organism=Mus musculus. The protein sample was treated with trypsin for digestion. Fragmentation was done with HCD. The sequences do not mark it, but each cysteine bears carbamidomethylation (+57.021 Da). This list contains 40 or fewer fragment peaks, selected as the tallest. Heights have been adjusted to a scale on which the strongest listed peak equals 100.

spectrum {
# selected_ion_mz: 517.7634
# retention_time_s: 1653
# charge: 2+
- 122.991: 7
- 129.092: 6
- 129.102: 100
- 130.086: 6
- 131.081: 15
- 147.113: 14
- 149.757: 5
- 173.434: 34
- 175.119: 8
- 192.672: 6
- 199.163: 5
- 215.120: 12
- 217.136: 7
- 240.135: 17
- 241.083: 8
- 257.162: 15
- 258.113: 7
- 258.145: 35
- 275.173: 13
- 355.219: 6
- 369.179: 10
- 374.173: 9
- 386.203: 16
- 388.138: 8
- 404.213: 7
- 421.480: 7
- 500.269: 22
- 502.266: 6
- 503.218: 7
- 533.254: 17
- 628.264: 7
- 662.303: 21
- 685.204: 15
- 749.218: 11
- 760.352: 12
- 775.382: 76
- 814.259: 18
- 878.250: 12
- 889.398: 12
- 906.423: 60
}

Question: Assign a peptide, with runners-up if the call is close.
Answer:
1) KMIEEEQK (prob. 99%)

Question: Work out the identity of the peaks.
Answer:
129.102: y_1-H2O
130.086: y_1-NH3
147.113: y_1
257.162: y_2-H2O
258.145: y_2-NH3
275.173: y_2
355.219: b_3-H2O
374.173: internal MIE
386.203: y_3-H2O
404.213: y_3
502.266: b_4
503.218: internal MIEE
533.254: y_4
662.303: y_5
760.352: b_6
775.382: y_6
889.398: y_7-NH3
906.423: y_7

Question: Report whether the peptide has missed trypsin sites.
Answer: missed=1; after K1.